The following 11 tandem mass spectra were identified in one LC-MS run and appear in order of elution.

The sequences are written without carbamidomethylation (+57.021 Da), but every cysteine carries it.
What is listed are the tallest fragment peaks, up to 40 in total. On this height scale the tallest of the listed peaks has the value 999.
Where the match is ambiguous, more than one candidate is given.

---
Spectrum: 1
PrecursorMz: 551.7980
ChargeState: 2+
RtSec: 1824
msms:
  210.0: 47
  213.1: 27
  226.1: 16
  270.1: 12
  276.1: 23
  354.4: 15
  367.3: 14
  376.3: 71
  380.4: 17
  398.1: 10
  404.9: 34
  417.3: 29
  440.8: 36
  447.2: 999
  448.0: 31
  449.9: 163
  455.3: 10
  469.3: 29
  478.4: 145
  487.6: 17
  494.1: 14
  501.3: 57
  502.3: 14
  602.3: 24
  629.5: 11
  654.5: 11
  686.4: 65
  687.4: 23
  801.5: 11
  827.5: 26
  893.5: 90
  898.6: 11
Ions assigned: 276.1 y2+; 417.3 b4+; 440.8 y8-H2O++; 449.9 y8++; 478.4 y9++ or b9++; 501.3 y4+; 502.3 y4+ iso1; 602.3 b6+; 686.4 y6+; 687.4 y6+ iso1; 827.5 b8+
Top hit: FGPDGKPKKE (secure, 99%)

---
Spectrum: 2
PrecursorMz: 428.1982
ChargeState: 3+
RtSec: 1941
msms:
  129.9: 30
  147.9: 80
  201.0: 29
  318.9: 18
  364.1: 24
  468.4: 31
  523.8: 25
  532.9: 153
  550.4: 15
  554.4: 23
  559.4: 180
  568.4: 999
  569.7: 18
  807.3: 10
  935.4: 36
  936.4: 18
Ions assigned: 129.9 y1-H2O+; 147.9 y1+; 468.4 b8++; 523.8 b9-H2O++; 532.9 b9++ or y9-H2O++; 559.4 b10-H2O++; 568.4 b10++; 935.4 b8+
Top hit: AEKYKAEDEAE (probable, 90%)

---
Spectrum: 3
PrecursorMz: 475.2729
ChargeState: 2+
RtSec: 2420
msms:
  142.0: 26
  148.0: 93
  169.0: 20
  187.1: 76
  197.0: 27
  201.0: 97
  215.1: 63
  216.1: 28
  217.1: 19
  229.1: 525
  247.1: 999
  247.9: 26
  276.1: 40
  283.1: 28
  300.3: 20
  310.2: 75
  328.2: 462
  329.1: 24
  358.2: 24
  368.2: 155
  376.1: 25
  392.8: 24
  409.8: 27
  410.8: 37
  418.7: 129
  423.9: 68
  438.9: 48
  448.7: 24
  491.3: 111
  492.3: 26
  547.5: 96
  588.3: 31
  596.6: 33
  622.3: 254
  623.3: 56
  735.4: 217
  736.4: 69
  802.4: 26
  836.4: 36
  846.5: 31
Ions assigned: 148.0 y1+; 187.1 a2+; 197.0 b2-H2O+; 215.1 b2+; 276.1 y2+; 300.3 a3+; 310.2 b3-H2O+; 328.2 b3+; 368.2 y6++; 418.7 y7++; 491.3 y4+; 492.3 y4+ iso1; 622.3 y5+; 623.3 y5+ iso1; 735.4 y6+; 736.4 y6+ iso1; 802.4 b7+; 836.4 y7+
Top hit: LTIMSKKE (secure, 99%)

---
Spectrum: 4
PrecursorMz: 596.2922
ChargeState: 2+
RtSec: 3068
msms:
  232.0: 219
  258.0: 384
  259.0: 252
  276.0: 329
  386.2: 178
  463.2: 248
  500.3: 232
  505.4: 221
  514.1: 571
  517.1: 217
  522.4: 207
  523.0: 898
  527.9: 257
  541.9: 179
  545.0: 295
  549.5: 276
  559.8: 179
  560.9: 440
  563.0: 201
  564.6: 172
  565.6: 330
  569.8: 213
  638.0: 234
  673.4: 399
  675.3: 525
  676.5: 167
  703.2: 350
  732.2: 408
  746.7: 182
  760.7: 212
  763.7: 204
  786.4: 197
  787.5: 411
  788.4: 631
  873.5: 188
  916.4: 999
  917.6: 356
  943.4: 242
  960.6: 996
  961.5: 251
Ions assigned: 232.0 b2+; 276.0 y2+; 386.2 y3-H2O+; 500.3 y4-NH3+; 517.1 y4+; 560.9 y9++; 673.4 y5+; 675.3 b6+; 676.5 b6+ iso1; 786.4 y6+; 788.4 b7+; 873.5 y7+; 916.4 b8+; 917.6 b8+ iso1; 960.6 y8+; 961.5 y8+ iso1
Top hit: ACSSLRLQQE (secure, 99%)

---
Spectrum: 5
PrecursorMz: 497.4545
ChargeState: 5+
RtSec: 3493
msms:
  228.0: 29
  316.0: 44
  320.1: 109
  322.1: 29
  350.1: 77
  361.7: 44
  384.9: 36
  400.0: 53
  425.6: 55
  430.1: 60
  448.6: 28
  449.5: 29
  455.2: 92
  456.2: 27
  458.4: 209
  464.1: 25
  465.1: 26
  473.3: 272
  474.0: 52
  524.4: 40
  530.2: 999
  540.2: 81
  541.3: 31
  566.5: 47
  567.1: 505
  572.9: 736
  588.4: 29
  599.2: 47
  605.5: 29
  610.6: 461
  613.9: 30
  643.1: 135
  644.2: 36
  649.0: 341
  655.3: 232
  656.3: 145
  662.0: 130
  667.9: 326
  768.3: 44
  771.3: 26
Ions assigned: 320.1 b2+; 455.2 a3+; 465.1 b3-H2O+; 473.3 y8++ or y12+++; 530.2 y14+++; 540.2 b4+; 541.3 b4+ iso1; 572.9 y15+++; 588.4 y10++; 610.6 y16+++; 649.0 y17+++; 655.3 b5+; 667.9 y18+++; 768.3 b6+
Top hit: RYYGDLQGLNKDDARKKWGAE (probable, 90%)

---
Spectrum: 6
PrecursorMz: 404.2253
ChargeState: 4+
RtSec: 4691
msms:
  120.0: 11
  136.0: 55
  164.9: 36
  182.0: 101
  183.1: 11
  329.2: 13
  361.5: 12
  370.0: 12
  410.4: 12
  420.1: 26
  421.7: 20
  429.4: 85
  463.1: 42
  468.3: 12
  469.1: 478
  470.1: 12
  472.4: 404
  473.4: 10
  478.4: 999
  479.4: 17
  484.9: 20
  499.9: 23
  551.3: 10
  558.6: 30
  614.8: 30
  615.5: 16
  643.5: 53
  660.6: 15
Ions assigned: 136.0 imm(Y); 182.0 y1+; 429.4 b13+++; 463.1 y13+++; 472.4 y8++ or b14-H2O+++; 478.4 b14+++; 643.5 b13++
Top hit: ARAKDAGGKILGFFY (probable, 90%)

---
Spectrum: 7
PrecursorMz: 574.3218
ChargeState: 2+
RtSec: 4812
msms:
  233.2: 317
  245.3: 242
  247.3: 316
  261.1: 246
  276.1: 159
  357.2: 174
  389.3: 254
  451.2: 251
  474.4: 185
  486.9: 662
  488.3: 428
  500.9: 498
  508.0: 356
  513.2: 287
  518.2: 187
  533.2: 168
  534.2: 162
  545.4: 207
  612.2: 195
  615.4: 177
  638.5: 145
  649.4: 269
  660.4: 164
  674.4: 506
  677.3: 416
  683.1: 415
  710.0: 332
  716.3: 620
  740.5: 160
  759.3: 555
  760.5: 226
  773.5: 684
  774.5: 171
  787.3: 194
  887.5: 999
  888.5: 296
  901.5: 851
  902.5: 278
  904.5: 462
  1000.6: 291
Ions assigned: 233.2 a2+; 247.3 y2+; 261.1 b2+; 357.2 y3-H2O+; 389.3 b3+; 451.2 b8++; 474.4 y4+; 488.3 b4+; 500.9 b9++; 545.4 b5+; 660.4 y6+; 674.4 b6+; 759.3 y7+; 760.5 y7+ iso1; 773.5 b7+; 774.5 b7+ iso1; 887.5 y8+; 888.5 y8+ iso1; 901.5 b8+; 902.5 b8+ iso1; 1000.6 b9+
Top hit: IFKVGEVQVE (secure, 99%)

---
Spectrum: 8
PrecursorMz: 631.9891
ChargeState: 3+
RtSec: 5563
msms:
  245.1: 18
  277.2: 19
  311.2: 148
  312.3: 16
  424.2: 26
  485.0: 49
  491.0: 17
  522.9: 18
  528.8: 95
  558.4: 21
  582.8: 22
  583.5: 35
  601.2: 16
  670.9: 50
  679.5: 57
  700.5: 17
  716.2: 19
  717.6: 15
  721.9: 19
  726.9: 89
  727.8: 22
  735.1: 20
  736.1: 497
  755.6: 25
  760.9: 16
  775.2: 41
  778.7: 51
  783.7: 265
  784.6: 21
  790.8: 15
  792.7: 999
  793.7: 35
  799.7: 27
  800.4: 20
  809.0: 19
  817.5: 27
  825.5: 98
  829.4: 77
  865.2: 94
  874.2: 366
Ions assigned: 311.2 y2+; 424.2 y3+; 528.8 b15+++; 582.8 y10++; 679.5 b13++; 726.9 b14-H2O++; 736.1 b14++; 783.7 b15-H2O++; 792.7 b15++; 817.5 y14-H2O++; 829.4 b8+; 865.2 b16-H2O++; 874.2 b16++
Top hit: NGAEDRSVKDLATILYE (probable, 90%)

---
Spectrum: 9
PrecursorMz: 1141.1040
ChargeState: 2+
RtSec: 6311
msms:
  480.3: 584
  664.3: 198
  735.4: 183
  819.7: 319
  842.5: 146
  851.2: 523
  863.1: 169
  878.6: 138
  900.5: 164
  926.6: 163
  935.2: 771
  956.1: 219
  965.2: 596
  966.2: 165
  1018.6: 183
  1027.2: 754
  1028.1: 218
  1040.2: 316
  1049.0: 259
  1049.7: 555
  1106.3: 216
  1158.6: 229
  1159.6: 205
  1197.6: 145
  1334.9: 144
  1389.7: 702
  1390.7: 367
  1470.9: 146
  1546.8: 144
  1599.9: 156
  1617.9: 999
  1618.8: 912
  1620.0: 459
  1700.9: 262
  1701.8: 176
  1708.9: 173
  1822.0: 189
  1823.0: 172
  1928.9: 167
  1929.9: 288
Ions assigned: 664.3 b7+; 956.1 y17-H2O++; 965.2 y17++; 1027.2 b19++; 1040.2 y19-H2O++; 1049.0 y19++; 1197.6 y10+; 1334.9 y11+; 1599.9 y14-H2O+; 1617.9 y14+; 1618.8 y14+ iso1; 1708.9 b15+; 1822.0 b16+; 1823.0 b16+ iso1; 1928.9 y17+
Top hit: LAPAPVDPSVHKWFYISGSPL (probable, 90%)

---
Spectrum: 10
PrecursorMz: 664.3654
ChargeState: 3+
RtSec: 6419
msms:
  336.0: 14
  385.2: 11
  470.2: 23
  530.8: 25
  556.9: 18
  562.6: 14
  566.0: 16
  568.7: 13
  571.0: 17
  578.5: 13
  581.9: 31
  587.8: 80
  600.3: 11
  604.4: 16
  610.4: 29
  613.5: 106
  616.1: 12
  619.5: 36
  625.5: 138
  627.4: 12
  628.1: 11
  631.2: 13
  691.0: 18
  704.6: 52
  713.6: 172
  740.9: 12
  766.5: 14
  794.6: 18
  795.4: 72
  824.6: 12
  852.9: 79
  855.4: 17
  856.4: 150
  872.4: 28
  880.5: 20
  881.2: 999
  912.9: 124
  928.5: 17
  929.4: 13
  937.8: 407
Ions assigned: 587.8 b17+++; 613.5 b12++; 625.5 b18+++; 704.6 b14-H2O++; 713.6 b14++; 795.4 b15++; 881.2 b17++; 937.8 b18++
Top hit: GSKRDPTIVSALSLYDGLV (probable, 90%)

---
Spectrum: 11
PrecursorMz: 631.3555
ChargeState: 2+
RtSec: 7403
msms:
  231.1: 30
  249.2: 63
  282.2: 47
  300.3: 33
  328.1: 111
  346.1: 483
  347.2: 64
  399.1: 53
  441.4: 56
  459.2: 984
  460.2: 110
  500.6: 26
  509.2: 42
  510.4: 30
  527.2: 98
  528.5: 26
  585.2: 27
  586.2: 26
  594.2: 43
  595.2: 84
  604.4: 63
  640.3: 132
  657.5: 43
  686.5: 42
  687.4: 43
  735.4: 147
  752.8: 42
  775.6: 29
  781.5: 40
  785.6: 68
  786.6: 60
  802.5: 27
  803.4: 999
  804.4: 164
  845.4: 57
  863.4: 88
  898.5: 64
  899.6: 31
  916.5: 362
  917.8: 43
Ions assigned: 231.1 y2-H2O+; 282.2 b3-H2O+; 328.1 y3-H2O+; 346.1 y3+; 399.1 b4+; 459.2 y4+; 460.2 y4+ iso1; 509.2 b5-H2O+; 527.2 b5+; 640.3 b6+; 735.4 y6+; 803.4 b7+; 804.4 b7+ iso1; 845.4 y7-H2O+; 863.4 y7+; 898.5 b8-H2O+; 916.5 b8+
Top hit: VSLVQLYLPTE (secure, 99%)

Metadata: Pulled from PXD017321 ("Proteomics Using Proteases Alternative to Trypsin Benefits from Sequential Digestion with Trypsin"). Source organism: Schizosaccharomyces pombe OY26. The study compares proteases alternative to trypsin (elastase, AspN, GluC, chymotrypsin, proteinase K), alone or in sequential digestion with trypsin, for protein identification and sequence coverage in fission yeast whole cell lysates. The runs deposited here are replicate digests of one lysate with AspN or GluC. Experimental condition: strain: oy26; material: whole cell lysate; extract: in-gel digest with GluC. The peptides result from digestion with Glu-C. Instrument and fragmentation method: LTQ Orbitrap Elite, CID. Low-resolution MS/MS; allow 0.5 m/z on fragment masses.